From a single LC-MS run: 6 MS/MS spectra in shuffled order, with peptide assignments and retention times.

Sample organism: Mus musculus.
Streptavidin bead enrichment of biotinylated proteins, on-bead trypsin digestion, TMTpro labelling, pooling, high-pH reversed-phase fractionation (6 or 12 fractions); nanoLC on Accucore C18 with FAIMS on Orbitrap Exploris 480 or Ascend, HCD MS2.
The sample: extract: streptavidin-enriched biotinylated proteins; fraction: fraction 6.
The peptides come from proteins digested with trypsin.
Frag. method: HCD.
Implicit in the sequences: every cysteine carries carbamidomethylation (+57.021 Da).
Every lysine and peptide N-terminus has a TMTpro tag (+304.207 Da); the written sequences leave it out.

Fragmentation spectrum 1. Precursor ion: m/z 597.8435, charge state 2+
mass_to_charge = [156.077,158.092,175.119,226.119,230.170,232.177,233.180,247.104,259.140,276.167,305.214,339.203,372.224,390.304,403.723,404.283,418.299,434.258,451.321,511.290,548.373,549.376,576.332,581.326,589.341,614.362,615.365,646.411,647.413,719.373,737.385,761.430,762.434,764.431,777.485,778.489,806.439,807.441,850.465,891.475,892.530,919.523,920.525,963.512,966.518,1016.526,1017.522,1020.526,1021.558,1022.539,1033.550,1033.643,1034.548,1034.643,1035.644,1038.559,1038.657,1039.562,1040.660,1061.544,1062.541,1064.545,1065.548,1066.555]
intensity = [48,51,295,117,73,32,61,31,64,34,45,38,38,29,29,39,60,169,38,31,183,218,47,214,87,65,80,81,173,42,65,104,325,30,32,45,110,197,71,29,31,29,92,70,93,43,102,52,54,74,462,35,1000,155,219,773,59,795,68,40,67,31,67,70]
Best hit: EFPQLTR
Match probability: 0.98
Peak annotations:
175.119: y1+
581.326: b2+
434.258: b1+
806.439: b4+
761.430: y6+
614.362: y5+
259.140: y2-NH3+
158.092: y1-NH3+
305.214: tag ion
372.224: y3-NH3+
276.167: y2+
919.523: b5+
Elution time: 41.5 minutes

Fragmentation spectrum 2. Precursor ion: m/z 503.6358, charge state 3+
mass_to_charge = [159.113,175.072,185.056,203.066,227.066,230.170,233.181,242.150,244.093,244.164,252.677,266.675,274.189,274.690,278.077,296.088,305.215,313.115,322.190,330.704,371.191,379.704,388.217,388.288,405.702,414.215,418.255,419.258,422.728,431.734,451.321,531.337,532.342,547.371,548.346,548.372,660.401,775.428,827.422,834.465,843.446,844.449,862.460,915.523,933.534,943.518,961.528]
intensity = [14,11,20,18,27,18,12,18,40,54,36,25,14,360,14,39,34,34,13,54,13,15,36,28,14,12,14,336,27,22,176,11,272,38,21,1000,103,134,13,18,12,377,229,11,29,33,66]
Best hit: NIQDSVPK
Match probability: 0.99
Peak annotations:
548.372: y2+
844.449: b5-H2O+
274.690: y2++
419.258: b1+
532.342: b2+
862.460: b5+
451.321: y1+
775.428: b4+
660.401: b3+
961.528: b6+
244.093: internal-QD
305.215: tag ion
943.518: b6-H2O+
933.534: a6+
185.056: internal-DS-H2O
834.465: a5+
203.066: internal-DS
242.150: internal-IQ
175.072: internal-DS-CO
Elution time: 34.9 minutes

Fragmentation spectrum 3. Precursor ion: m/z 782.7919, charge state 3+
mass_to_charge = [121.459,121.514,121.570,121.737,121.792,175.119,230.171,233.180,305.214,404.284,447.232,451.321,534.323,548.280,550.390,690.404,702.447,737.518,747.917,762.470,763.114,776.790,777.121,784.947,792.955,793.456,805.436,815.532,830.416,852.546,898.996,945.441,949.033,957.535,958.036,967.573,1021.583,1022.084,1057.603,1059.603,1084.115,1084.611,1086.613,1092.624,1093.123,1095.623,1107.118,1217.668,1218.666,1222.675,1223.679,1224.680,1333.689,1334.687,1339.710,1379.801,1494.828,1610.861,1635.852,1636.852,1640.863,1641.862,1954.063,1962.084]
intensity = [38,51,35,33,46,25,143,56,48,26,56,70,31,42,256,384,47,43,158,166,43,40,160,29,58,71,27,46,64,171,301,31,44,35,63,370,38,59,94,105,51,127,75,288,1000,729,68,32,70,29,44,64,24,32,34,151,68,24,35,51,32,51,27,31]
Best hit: KDDGLQYRPDVK
Match probability: 0.99
Peak annotations:
690.404: y9++
967.573: b3+
898.996: b10++
550.390: y2+
852.546: b2+
762.470: y4+
777.121: parent-NH3+++
747.917: y10++
1379.801: y9+
793.456: b8++ isotope
451.321: y1+
1494.828: y10+
792.955: b8++
305.214: tag ion
737.518: b1+
776.790: parent-H2O+++
805.436: y11++
Elution time: 39.7 minutes

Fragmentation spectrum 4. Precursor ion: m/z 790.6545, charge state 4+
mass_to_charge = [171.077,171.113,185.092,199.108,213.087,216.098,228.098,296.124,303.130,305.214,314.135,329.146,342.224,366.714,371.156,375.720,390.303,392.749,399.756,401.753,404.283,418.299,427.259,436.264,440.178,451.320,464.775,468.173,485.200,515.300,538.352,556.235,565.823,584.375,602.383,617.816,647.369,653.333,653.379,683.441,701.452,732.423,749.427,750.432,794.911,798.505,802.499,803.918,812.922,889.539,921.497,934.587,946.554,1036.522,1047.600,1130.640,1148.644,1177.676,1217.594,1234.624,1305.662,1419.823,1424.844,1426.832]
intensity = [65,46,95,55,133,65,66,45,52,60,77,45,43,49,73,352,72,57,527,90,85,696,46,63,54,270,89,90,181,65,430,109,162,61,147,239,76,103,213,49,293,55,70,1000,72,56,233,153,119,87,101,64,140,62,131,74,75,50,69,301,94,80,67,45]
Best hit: IPSVTSGTTSSSNTMVAPTDGNPDSK
Match probability: 0.99
Peak annotations:
750.432: y4+
418.299: b1+
538.352: y2+
375.720: y4++
1234.624: y9+
701.452: b4+
451.320: y1+
617.816: y9++
802.499: b5+
653.379: y3+
485.200: internal-PTDGN
602.383: b3+
946.554: b7+
213.087: internal-PD
1047.600: b8+
653.333: y10++
921.497: y6+
185.092: internal-PS
1305.662: y10+
889.539: b6+
314.135: internal-PTD
1148.644: b9+
1130.640: b9-H2O+
371.156: internal-PTDG
390.303: a1+
1217.594: y9-NH3+
216.098: internal-NT
1036.522: y7+
584.375: b3-H2O+
305.214: tag ion
199.108: internal-PT
732.423: y4-H2O+
303.130: internal-SNT
683.441: b4-H2O+
366.714: y4-H2O++
171.113: internal-VA
296.124: internal-PTD-H2O
Elution time: 58.3 minutes

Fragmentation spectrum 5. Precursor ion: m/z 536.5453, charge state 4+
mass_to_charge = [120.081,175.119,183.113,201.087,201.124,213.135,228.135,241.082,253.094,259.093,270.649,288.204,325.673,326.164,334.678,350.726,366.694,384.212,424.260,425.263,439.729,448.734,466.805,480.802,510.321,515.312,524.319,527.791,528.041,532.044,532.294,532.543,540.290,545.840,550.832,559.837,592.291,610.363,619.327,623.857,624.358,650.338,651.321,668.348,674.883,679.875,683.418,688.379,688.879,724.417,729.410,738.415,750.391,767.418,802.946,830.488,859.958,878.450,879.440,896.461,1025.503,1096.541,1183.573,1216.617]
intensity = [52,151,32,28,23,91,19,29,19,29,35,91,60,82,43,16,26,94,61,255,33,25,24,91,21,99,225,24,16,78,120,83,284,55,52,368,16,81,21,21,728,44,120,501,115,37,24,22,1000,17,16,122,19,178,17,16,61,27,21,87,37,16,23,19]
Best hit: RAPAFLSAEEVQDHLR
Match probability: 0.99
Peak annotations:
688.879: b10++
624.358: b9++
668.348: y5+
559.837: b8++
540.290: y4+
425.263: y3+
524.319: b7++
767.418: y6+
175.119: y1+
738.415: b11++
532.294: parent-NH3++++
651.321: y5-NH3+
515.312: b7-H2O++
384.212: y6++
213.135: y3++
288.204: y2+
480.802: b6++
896.461: y7+
532.543: parent-NH3++++ isotope
326.164: y5-NH3++
532.044: parent-H2O++++
424.260: b5++
859.958: b13++
325.673: y5-H2O++
550.832: b8-H2O++
120.081: imm. F
650.338: y5-H2O+
334.678: y5++
679.875: b10-H2O++
1025.503: y8+
270.649: y4++
439.729: y7-H2O++
183.113: internal-LS-H2O
259.093: internal-EE
241.082: internal-EE-H2O
201.087: internal-AE
878.450: y7-H2O+
448.734: y7++
683.418: b4-NH3+
201.124: internal-LS
1183.573: y10+
619.327: b14+++
879.440: y7-NH3+
228.135: internal-VQ
253.094: internal-DH
750.391: y6-NH3+
830.488: b5-NH3+
729.410: b11-H2O++
1096.541: y9+
592.291: y10++
350.726: b4++
Elution time: 59.9 minutes

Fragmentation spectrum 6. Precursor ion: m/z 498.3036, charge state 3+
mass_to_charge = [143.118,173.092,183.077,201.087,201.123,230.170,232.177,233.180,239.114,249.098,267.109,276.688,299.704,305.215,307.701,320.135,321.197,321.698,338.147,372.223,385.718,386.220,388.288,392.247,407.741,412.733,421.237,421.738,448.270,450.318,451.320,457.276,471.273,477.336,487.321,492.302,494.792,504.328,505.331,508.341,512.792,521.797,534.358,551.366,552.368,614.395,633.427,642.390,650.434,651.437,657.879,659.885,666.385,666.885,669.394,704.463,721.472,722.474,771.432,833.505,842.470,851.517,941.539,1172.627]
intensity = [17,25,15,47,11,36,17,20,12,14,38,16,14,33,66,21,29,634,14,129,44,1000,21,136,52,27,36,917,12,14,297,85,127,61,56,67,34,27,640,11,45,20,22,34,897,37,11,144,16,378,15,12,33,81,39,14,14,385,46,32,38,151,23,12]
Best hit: SLHTDALK
Match probability: 0.90
Peak annotations:
505.331: b2+
321.698: b3++
451.320: y1+
851.517: y5+
642.390: b3+
392.247: b1+
372.223: b4++
492.302: parent-H2O+++
477.336: a2+
487.321: b2-H2O+
512.792: b7-H2O++
614.395: a3+
494.792: y6++
305.215: tag ion
833.505: y5-H2O+
521.797: b7++
Elution time: 24.6 minutes